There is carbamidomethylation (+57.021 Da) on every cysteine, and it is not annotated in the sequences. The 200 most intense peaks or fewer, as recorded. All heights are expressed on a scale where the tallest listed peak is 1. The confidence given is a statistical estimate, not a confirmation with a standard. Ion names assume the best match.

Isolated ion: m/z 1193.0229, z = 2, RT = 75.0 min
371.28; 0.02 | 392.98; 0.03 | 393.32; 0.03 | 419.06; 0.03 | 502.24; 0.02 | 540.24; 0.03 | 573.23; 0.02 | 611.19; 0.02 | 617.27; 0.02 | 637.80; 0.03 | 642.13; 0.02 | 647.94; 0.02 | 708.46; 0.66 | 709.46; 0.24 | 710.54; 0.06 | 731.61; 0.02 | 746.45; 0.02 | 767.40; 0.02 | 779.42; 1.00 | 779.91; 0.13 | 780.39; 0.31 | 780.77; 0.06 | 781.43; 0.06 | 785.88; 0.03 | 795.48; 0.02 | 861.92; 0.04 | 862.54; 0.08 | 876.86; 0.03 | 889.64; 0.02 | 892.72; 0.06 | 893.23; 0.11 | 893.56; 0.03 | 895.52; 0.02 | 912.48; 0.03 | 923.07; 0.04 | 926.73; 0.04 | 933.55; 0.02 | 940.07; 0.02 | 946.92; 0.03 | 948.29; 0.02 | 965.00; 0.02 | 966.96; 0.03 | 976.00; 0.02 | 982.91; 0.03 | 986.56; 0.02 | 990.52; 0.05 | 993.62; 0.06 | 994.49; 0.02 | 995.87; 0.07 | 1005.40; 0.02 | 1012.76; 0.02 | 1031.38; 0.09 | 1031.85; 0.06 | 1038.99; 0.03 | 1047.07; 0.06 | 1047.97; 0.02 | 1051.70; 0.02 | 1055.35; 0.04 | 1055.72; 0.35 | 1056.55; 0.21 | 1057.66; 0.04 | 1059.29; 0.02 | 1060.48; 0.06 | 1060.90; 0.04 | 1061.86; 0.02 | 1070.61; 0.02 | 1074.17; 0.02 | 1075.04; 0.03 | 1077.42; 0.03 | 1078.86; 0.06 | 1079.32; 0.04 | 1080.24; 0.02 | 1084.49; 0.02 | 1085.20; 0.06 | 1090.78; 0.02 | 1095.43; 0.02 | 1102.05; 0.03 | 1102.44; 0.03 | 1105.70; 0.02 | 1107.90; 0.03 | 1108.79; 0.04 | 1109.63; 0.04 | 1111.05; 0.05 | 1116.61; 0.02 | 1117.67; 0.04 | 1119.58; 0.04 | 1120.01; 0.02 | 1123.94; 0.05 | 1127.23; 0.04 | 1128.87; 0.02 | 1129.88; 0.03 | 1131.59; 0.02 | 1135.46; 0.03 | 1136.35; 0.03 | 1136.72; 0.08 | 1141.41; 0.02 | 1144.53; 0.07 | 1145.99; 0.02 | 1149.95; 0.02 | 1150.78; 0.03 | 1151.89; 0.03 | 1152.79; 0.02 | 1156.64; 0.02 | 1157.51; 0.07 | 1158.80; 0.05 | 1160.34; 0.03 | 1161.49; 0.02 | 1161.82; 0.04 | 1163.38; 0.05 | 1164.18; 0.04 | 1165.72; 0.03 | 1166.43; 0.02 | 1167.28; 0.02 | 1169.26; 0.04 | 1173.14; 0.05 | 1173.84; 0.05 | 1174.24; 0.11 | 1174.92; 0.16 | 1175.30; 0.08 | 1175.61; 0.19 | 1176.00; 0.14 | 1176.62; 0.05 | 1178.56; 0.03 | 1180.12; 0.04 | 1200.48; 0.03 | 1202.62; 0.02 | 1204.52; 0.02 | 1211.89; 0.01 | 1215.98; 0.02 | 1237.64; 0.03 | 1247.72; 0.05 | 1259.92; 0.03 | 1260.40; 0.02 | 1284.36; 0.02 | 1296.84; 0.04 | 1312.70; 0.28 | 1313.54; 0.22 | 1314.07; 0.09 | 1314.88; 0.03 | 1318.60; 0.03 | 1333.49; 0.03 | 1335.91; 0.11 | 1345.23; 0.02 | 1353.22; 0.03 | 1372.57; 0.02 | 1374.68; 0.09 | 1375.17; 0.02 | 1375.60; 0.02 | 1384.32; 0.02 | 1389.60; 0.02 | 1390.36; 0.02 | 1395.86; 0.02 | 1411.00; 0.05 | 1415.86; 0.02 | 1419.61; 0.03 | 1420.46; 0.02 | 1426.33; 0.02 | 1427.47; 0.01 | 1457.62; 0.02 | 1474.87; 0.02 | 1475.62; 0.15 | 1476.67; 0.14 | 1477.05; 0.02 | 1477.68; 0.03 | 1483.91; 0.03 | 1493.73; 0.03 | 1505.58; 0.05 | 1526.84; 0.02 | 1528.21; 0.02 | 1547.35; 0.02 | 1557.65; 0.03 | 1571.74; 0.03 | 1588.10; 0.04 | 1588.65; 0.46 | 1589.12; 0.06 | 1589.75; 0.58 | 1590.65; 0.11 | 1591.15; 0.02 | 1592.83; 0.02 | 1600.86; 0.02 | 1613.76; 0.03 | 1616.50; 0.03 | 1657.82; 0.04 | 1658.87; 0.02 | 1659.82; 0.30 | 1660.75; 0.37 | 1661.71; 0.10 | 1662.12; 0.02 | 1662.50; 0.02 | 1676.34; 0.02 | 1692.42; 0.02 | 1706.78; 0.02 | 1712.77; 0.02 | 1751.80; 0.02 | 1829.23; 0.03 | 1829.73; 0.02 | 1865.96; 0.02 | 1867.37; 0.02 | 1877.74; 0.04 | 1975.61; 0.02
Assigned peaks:
| m/z | ion |
|---|---|
| 393.32 | y3 |
| 540.24 | y4 |
| 708.46 | y6 |
| 709.46 | y6 isotope |
| 779.42 | y7 |
| 862.54 | b7-H2O |
| 1055.72 | y9 |
| 1056.55 | y9 isotope |
| 1166.43 | b10-NH3 |
| 1167.28 | b10-NH3 isotope |
| 1202.62 | y10 |
| 1312.70 | b11-H2O |
| 1374.68 | y12 |
| 1475.62 | b12-H2O |
| 1493.73 | b12 |
| 1588.65 | b13-H2O |
| 1589.75 | b13-NH3 |
| 1590.65 | b13-NH3 isotope |
| 1659.82 | b14-H2O |
| 1660.75 | b14-NH3 |
| 1661.71 | b14-NH3 isotope |
Likeliest peptide: QYNLDN(+0.98)MMDGFYIAPAFMDK
Certainty: 0.65
Close rivals: QYN(+0.98)LDNMMDGFYIAPAFMDK 0.15; Q(+0.98)YNLDNMMDGFYIAPAFMDK 0.05

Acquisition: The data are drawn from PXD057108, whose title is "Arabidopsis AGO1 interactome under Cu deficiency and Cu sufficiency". Organism of origin: Arabidopsis thaliana. Digested with trypsin. MS2 spectra: CID, acquired on Orbitrap Fusion. Fragment m/z values are accurate only to about 0.5.